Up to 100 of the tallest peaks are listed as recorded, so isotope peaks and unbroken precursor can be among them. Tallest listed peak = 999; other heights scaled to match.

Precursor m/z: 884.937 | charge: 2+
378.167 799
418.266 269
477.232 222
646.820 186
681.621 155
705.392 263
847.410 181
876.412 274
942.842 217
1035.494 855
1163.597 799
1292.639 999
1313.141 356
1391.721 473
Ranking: {"DYVVEKNSETADTLGK": "90%"}
Molecular formula: C75H121N19O30
Theoretical neutral mass: 1767.8527 Da
Explained intensity: 81%
Fragment ions: {"378.167": "b3", "418.266": "y4", "477.232": "b4", "646.820": "y12(2+)", "876.412": "prec-NH3(2+)", "1035.494": "y10", "1163.597": "y11", "1292.639": "y12", "1391.721": "y13"}

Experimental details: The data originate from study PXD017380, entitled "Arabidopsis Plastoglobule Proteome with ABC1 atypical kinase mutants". The sample derives from Arabidopsis thaliana. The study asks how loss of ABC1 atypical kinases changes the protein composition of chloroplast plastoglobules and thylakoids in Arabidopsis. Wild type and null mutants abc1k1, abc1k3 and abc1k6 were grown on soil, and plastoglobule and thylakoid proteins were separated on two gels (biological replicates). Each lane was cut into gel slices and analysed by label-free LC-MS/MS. Sample conditions: strain: Col-0; time: 2.5 weeks growth; medium: soil, 16 hour photoperiod. Digestion of the proteins employed trypsin. The data come from Q Exactive.